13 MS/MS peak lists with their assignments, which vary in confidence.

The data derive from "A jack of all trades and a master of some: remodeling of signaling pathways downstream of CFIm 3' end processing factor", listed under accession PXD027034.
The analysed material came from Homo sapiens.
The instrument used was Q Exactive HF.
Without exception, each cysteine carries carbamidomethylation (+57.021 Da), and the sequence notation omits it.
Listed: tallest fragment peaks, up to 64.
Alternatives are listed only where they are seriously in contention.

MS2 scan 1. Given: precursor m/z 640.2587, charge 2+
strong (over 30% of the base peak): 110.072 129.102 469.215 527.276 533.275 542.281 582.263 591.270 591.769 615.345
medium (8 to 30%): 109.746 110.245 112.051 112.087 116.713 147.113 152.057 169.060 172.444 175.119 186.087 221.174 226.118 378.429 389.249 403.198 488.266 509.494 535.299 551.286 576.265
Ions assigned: none made
Likeliest peptide: none found
Observed mass: 1278.503 Da

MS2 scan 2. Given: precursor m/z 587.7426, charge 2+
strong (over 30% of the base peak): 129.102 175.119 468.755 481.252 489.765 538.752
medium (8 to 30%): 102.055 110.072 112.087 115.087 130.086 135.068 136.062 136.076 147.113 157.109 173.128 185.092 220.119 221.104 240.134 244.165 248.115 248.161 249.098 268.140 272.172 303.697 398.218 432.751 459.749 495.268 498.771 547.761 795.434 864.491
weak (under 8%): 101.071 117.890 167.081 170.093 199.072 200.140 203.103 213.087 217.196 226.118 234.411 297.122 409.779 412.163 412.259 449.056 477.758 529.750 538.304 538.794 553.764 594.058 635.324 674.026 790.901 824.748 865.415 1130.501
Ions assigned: none made
Likeliest peptide: none found
Observed mass: 1173.471 Da

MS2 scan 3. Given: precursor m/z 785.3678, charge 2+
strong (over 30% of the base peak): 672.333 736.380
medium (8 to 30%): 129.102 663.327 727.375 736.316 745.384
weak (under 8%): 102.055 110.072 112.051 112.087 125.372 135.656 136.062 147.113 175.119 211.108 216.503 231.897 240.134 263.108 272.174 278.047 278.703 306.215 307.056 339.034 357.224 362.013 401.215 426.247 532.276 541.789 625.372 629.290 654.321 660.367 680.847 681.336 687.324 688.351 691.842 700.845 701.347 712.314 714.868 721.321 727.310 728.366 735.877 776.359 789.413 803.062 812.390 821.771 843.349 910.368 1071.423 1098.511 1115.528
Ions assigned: none made
Likeliest peptide: none found
Observed mass: 1568.721 Da

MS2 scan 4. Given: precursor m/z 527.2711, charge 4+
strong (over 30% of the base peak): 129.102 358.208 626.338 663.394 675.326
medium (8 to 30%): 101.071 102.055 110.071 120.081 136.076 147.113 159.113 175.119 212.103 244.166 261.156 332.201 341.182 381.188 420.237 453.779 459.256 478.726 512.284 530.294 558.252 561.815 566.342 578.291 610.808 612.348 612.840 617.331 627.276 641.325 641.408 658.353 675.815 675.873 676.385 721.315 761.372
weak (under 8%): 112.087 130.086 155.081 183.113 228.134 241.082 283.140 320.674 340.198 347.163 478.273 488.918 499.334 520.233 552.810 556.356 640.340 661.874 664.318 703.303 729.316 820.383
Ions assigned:
* 129.102 = y1-H2O
* 626.338 = b11-H3PO4++
* 358.208 = y3
* 675.326 = b11++
* 641.325 = y6-NH3
* 530.294 = y5
* 101.071 = Q immonium
* 561.815 = b10-H3PO4++
* 658.353 = y6
* 675.873 = b12-H3PO4++
* 212.103 = PN internal
* 102.055 = E immonium
* 147.113 = y1
* 459.256 = y4
* 512.284 = y5-H2O
* 261.156 = y2
* 341.182 = y3-NH3
* 676.385 = b12-H3PO4++ M+1
* 610.808 = b10++
* 453.779 = b8-H3PO4++
* 641.408 = b5
* 640.340 = y6-H2O
* 112.087 = R-NH3 immonium
* 130.086 = y1-NH3
* 320.674 = y6-H2O++
* 228.134 = VQ internal
* 340.198 = y3-H2O
Likeliest peptide: KVERKPS[+79.9663]VSEEVQATPNK, good, 85%; KVERKPSVS[+79.9663]EEVQATPNK, speculative, 15%
The fragments leave the site open.
Elemental formula: C86H149N26O33P; Matched intensity: 56%; Backbone bonds with an ion: 9 of 17; Observed mass: 2105.055 Da

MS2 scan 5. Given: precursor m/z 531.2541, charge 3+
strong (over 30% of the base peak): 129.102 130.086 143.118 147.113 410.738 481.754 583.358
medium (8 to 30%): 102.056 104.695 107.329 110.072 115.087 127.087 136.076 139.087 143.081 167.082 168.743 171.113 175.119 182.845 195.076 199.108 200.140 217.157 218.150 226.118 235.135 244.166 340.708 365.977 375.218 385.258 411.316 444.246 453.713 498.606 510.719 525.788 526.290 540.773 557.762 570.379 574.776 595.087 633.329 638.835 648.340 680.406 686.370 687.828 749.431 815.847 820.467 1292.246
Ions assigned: none made
Likeliest peptide: unknown
Observed mass: 1590.740 Da

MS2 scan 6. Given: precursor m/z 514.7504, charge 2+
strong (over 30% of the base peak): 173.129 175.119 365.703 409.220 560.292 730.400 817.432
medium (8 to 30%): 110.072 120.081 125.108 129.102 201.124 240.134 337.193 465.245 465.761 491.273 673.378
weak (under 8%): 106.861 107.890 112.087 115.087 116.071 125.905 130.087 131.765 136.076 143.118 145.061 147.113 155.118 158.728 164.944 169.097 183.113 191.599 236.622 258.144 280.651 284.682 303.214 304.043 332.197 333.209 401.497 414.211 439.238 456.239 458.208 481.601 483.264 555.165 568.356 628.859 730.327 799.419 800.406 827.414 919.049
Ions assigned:
* 817.432 = y7-H3PO4
* 730.400 = y6-H3PO4
* 409.220 = y7-H3PO4++
* 365.703 = y6-H3PO4++
* 173.129 = a2
* 175.119 = y1
* 201.124 = b2
* 465.761 = precursor-H3PO4++
* 120.081 = F immonium
* 458.208 = y7++
* 112.087 = R-NH3 immonium
* 303.214 = y2
* 183.113 = b2-H2O
Likeliest peptide: LSS[+79.9663]NFPKR, firm, 99%
Elemental formula: C42H70N13O15P; Matched intensity: 57%; Backbone bonds with an ion: 4 of 7; Observed mass: 1027.486 Da

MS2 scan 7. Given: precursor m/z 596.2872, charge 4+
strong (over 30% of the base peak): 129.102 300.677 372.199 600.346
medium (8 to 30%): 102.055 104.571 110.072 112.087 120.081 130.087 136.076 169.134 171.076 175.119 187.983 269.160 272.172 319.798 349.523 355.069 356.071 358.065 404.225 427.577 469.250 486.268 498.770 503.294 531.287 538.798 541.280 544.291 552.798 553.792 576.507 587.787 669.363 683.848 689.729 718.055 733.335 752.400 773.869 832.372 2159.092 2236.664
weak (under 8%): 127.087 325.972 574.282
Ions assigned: none made
Likeliest peptide: none found
Observed mass: 2381.120 Da

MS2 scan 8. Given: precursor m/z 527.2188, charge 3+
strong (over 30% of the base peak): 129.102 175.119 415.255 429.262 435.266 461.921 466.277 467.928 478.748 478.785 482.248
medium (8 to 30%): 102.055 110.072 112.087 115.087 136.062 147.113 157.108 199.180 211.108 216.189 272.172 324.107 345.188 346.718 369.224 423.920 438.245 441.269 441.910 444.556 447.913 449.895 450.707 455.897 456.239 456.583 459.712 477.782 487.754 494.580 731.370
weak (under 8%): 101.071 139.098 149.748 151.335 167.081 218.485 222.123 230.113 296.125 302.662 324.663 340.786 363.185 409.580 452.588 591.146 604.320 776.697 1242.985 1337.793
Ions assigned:
* 466.277 = y4
* 482.248 = b4
* 175.119 = y1
* 110.072 = H immonium
* 112.087 = R-NH3 immonium
* 272.172 = y2
* 345.188 = b3
* 369.224 = y3
* 157.108 = y1-H2O
* 324.663 = b6-H3PO4++
Likeliest peptide: STRHPS[+79.9663]GGSS[+79.9663]PPPR, tentative, 60%; STRHPSGGS[+79.9663]S[+79.9663]PPPR, speculative, 20%; STRHPS[+79.9663]GGS[+79.9663]SPPPR, speculative, 15%
The fragments leave the site open.
Observed mass: 1578.635 Da

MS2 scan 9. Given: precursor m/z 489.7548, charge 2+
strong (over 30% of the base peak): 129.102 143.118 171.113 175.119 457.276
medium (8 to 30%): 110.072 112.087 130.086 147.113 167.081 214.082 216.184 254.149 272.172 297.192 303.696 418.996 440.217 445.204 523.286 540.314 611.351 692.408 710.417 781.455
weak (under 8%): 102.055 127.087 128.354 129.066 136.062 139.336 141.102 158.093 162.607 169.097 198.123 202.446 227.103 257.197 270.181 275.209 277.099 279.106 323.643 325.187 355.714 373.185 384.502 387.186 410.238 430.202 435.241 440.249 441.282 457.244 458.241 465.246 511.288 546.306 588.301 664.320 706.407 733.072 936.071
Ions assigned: none made
Likeliest peptide: no confident match
Observed mass: 977.495 Da

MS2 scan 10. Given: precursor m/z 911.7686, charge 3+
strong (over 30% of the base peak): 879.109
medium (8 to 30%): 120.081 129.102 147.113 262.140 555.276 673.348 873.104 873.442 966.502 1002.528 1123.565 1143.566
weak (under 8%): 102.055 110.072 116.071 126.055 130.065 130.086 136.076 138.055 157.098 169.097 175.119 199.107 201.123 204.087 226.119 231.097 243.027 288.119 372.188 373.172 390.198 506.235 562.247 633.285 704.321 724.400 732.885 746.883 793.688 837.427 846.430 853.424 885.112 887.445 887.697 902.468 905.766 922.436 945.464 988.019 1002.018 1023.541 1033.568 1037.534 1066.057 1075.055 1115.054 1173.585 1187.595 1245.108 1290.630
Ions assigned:
* 879.109 = precursor-H3PO4+++
* 1123.565 = b21-H3PO4++
* 129.102 = y1-H2O
* 673.348 = b12-H3PO4++
* 966.502 = b17-H3PO4++
* 147.113 = y1
* 120.081 = F immonium
* 262.140 = y2
* 1002.528 = b18-H3PO4++ M+1
* 1143.566 = y11
* 1245.108 = b23-H3PO4++
* 746.883 = b13-H3PO4++
* 390.198 = y3
* 1002.018 = b18-H3PO4++
* 704.321 = y7
* 1037.534 = b19-H3PO4++
* 902.468 = b16-H3PO4++
* 633.285 = y6
* 130.086 = y1-NH3
* 373.172 = y3-NH3
* 1187.595 = b22-H3PO4++
* 562.247 = y5
* 102.055 = E immonium
* 199.107 = PT internal
* 372.188 = y3-H2O
* 905.766 = precursor-H2O+++
* 201.123 = LS internal
* 1290.630 = y12
* 945.464 = y9
* 1066.057 = b20-H3PO4++
* 506.235 = b9-H2O++
Likeliest peptide: ASS[+79.9663]LLSRFSREEFPTLQAAGDQDK, speculative, 25%; AS[+79.9663]SLLSRFSREEFPTLQAAGDQDK, speculative, 25%; ASSLLS[+79.9663]RFSREEFPTLQAAGDQDK, speculative, 20%; ASSLLSRFS[+79.9663]REEFPTLQAAGDQDK, speculative, 15%
The fragments leave the site open.
Observed mass: 2732.284 Da

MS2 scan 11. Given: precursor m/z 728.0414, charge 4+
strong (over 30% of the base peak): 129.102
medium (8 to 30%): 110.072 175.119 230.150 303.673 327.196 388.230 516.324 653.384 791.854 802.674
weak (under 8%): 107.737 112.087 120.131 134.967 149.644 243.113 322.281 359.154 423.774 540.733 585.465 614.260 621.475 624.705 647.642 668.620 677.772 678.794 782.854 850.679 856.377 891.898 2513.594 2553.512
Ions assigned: none made
Likeliest peptide: unknown
Observed mass: 2908.136 Da

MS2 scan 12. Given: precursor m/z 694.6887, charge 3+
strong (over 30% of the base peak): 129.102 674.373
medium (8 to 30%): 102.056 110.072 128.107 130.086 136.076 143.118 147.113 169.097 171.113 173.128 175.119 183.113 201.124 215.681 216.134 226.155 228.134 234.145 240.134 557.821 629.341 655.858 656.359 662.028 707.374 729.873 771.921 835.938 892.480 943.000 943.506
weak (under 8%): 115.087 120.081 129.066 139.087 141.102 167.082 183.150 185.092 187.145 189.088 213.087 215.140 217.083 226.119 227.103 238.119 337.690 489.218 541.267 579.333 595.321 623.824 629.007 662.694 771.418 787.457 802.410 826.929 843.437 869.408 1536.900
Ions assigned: none made
Likeliest peptide: unidentified
Observed mass: 2081.044 Da

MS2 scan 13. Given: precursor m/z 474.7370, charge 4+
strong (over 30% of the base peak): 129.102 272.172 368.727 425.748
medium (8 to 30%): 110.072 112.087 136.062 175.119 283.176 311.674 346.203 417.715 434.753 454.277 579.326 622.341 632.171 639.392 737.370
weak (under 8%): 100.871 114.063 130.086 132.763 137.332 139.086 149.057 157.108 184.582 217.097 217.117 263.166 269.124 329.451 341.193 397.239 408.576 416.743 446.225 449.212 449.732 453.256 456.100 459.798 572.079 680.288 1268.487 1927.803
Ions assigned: none made
Likeliest peptide: no reliable match
Observed mass: 1894.919 Da